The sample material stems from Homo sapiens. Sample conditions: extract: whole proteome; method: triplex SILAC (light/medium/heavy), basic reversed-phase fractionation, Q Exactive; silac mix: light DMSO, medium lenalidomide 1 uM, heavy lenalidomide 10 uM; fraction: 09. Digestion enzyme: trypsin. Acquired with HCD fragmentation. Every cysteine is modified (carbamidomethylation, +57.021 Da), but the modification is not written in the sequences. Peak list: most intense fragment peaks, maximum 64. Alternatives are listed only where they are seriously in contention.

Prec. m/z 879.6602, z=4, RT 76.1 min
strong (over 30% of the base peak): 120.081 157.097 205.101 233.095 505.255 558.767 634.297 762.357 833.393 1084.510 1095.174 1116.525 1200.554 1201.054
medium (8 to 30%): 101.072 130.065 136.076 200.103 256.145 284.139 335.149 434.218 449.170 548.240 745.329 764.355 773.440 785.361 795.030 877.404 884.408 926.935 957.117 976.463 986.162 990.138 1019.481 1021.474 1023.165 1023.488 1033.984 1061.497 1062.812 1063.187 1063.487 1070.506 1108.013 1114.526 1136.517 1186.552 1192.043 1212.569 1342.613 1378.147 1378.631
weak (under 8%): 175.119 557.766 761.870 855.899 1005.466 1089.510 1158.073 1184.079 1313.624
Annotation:
175.12 y1
335.15 y2
434.22 y3
505.26 y4
634.30 y5
762.36 y6
833.39 y7
1019.48 y8
1116.53 y9
558.77 y9^2+
957.12 y23^3+
990.14 y24^3+
1023.17 y25^3+
1061.50 y26^3+
1095.17 y27^3+
233.10 b2
449.17 b4
548.24 b5
1136.52 b19^2+
1200.55 b20^2+
745.33 y6-NH3
1192.04 b20-NH3^2+
205.10 a2
157.10 int. VG
200.10 int. AQ
256.15 int. PW-CO
284.14 int. PW
101.07 Q immonium
120.08 F immonium
136.08 Y immonium
1201.05 b20^2+ iso1
Assignment: TMTDVVGNPEEERRAEFYFQPWAQEAVCR (secure)
PTMs: only the fixed ones
Chemical formula: C153H227N43O49S2
Theoretical neutral mass: 3514.6034 Da
Mass error: +2.4 ppm
Bond coverage: 15 of 28
Source protein: SWI/SNF-related matrix-associated actin-dependent regulator of chromatin subfamily D member 1 (SMARCD1, Q96GM5)
Location: 465-493
Taxon: Homo sapiens
Precursor neutral mass: 3514.612 Da